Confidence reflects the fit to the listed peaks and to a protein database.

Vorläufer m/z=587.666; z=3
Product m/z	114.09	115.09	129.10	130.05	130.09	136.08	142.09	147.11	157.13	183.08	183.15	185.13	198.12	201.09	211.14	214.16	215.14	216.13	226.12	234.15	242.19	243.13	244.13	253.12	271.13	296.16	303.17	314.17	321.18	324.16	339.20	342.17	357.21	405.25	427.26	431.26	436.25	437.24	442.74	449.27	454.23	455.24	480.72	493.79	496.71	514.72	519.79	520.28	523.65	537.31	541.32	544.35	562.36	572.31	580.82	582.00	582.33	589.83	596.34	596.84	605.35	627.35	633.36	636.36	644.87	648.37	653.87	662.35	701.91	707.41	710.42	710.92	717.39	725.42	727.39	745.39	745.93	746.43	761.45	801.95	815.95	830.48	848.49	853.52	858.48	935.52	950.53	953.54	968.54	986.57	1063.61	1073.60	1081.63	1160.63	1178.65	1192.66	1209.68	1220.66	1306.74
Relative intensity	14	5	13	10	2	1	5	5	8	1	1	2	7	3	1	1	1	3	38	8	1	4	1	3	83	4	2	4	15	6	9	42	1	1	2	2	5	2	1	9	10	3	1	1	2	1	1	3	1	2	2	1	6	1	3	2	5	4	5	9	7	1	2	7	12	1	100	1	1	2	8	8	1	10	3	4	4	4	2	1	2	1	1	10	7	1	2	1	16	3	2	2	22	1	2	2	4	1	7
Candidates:
#1 [+27.9949]-IEAIPQIDKYLKSSK - moderate, 80%
Precursor neutral mass: 1759.976 Da
Labelled peaks: {"147.11": "y1 +K", "234.15": "y2 +S", "321.18": "y3 +S", "449.27": "y4 +K", "562.36": "y5 +L", "725.42": "y6 +Y", "853.52": "y7 +K", "427.26": "y7 2+", "968.54": "y8 +D", "1081.63": "y9 +I", "541.32": "y9 2+", "1209.68": "y10 +Q", "605.35": "y10 2+", "1306.74": "y11 +P", "653.87": "y11 2+", "710.42": "y12 2+ +I", "745.93": "y13 2+ +A", "142.09": "b1 +[+27.9949]-I", "271.13": "b2 +E", "342.17": "b3 +A", "129.10": "y1-H2O", "130.09": "y1-NH3", "216.13": "y2-H2O", "303.17": "y3-H2O", "431.26": "y4-H2O", "544.35": "y5-H2O", "707.41": "y6-H2O", "950.53": "y8-H2O", "1063.61": "y9-H2O", "1192.66": "y10-NH3", "596.34": "y10-H2O 2+", "596.84": "y10-NH3 2+", "644.87": "y11-H2O 2+", "801.95": "y14-NH3 2+", "253.12": "b2-H2O", "324.16": "b3-H2O", "437.24": "b4-H2O", "662.35": "b6-H2O", "114.09": "a1", "243.13": "a2", "314.17": "a3", "157.13": "internal AI-CO", "183.08": "internal EA-H2O", "183.15": "internal IP-CO", "185.13": "internal AI", "198.12": "internal PQ-CO", "201.09": "internal EA", "211.14": "internal IP", "226.12": "internal PQ", "242.19": "internal LK", "244.13": "internal DK", "339.20": "internal IPQ", "357.21": "internal IDK", "405.25": "internal KYL", "454.23": "internal PQID", "520.28": "internal IDKY", "582.33": "internal PQIDK", "745.39": "internal PQIDKY", "136.08": "imm. Y", "710.92": "y12 2+ isotope"}

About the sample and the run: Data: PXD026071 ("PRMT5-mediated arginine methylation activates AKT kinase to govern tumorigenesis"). The sample derives from Homo sapiens. Proteins were cut into peptides with trypsin. The measurements used Orbitrap Fusion Lumos as the mass spectrometer and HCD for fragmentation.